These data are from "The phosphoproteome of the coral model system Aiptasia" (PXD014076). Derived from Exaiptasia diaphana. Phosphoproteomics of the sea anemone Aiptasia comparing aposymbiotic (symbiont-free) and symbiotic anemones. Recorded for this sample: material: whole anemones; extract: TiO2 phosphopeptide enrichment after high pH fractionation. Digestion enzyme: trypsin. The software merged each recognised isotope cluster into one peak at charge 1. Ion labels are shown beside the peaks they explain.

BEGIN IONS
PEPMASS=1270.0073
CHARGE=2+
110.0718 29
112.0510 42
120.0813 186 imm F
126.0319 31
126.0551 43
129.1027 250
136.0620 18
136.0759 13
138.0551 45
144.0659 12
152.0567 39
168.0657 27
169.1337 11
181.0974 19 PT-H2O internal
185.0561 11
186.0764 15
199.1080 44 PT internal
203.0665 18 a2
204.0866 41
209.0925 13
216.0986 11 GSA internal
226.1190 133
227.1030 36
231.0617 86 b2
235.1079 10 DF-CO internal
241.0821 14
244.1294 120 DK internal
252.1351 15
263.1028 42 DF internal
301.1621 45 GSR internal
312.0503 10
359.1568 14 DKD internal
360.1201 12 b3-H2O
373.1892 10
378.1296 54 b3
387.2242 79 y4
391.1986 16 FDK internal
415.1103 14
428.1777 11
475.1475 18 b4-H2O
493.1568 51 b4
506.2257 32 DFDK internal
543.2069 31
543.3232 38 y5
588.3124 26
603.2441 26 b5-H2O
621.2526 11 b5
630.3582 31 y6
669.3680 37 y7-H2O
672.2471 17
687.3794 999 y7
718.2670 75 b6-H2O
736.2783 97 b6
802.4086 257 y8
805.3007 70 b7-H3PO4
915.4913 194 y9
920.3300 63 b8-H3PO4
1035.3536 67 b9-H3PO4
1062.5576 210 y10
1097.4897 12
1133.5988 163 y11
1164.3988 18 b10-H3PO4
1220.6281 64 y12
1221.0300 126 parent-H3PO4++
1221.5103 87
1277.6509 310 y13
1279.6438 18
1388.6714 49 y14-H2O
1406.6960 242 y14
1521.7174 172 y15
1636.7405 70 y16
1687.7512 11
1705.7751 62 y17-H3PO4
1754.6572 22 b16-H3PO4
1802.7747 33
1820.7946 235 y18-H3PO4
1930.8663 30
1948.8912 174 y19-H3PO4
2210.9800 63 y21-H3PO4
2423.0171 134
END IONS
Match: DDFDKDS[Phospho]DDEGSAFLDGSRPTAV
Confidence in the match: very high, 99%
Could also be: none close
Mods: phosphorylation on S7; Formula: C102H152N27O47P; Calculated mass: 2538.0072 Da; Precursor error: -2.8 ppm; Cleavages seen: 18 of 22; From protein: Uncharacterized protein (A0A913YQY9); Order not fixed by the main ion series: P20-V23